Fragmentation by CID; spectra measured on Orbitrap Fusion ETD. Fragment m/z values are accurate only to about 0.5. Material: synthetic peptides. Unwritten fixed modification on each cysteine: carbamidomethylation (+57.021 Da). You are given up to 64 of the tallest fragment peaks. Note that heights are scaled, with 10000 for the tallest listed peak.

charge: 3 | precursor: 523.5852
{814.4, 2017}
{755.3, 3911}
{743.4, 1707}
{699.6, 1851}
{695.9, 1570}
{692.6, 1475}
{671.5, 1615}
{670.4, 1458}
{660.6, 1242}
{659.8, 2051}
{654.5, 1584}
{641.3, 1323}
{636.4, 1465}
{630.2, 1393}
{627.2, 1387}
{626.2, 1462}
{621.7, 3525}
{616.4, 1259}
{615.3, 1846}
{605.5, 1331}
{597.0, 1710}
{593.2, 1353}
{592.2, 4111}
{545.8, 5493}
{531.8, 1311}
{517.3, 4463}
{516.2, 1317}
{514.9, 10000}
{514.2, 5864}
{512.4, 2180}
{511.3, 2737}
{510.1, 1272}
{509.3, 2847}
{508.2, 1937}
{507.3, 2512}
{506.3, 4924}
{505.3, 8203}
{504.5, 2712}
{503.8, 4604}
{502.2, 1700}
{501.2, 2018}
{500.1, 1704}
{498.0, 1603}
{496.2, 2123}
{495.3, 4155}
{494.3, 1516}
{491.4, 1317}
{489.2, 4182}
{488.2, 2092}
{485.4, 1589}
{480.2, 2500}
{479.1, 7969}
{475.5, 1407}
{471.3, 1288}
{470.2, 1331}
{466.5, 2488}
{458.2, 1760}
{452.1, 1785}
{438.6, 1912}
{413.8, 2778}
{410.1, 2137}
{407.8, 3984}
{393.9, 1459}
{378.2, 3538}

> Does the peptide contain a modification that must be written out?
No.

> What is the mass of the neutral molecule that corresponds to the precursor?
Take the m/z, subtract 1.00728, multiply what remains by 3, and you get 1567.734 Da.

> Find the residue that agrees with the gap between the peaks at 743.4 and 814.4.
The difference is 71.0, which corresponds to alanine (A), residue mass 71.0.

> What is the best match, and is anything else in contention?
GLKDESLAYIYHC (99%)

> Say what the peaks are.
{"b8^2": 407.8, "y6^2": 413.8, "y7^2": 470.2, "y3": 479.1, "y3 M+1": 480.2, "b9^2": 489.2, "y8^2": 514.2, "b10^2": 545.8, "y4": 592.2, "y4 M+1": 593.2, "b6": 630.2, "b12^2": 695.9, "b7": 743.4, "y5": 755.3, "b8": 814.4}

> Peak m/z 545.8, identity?
m/z 545.8 is labelled b10^2, which refers to the first 10 residues (GLKDESLAYI), charge 2+.

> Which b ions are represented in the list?
b6, b7, b8, b9, b10 and b12.

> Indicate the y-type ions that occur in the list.
y3, y4, y5, y6, y7 and y8.